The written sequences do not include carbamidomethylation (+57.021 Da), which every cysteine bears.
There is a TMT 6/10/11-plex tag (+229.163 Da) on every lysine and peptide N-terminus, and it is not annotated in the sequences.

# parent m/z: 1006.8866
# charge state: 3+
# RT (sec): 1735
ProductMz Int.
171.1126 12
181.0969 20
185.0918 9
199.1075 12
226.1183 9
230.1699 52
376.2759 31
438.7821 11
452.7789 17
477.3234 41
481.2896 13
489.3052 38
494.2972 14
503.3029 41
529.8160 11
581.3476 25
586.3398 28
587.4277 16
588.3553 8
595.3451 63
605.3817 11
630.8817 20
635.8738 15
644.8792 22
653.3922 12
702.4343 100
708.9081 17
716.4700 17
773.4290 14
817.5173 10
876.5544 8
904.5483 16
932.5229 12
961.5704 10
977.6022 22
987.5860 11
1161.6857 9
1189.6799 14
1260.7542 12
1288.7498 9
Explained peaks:
376.2759	y(1)
477.3234	y(2)
605.3817	y(3)
702.4343	y(4)
932.5229	y(6)
587.4277	b(1)
716.4700	b(2)
817.5173	b(3)
904.5483	b(4)
452.7789	b(4)^2
503.3029	b(5)^2
1189.6799	b(7)
595.3451	b(7)^2
1288.7498	b(8)
644.8792	b(8)^2
708.9081	b(9)^2
773.4290	b(10)^2
588.3553	y(3)-17
987.5860	b(5)-18
494.2972	b(5)-18^2
586.3398	b(7)-18^2
635.8738	b(8)-18^2
876.5544	a(4)
1161.6857	a(7)
1260.7542	a(8)
171.1126	internal TP-28
181.0969	internal TP-18
185.0918	internal PS
199.1075	internal TP
226.1183	internal PQ
230.1699	whole tag
Peptide: KETSTPSVQEPTLTETEPQTK
Probability correct: 99%
Alternatives: none in contention
Modifications: only the fixed ones
Monoisotopic mass: 3017.6377 Da
Precursor error: +0.1 ppm
Intensity explained: 81%
Backbone bonds with an ion: 14 of 20
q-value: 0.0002
Source protein: Microtubule-associated protein 2 (Map2, P15146)
Species: Rattus norvegicus
Observed mass: 3017.638 Da
Residues the ladder does not order: P6-S7, P11-E15, T16-E17

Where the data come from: Organism: Rattus norvegicus. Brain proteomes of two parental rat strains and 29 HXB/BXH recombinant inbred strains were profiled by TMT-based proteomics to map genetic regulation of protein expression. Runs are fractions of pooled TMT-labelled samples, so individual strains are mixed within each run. Sample details: material: whole brain. Protease for the digest: trypsin. Setup: Orbitrap Fusion, HCD.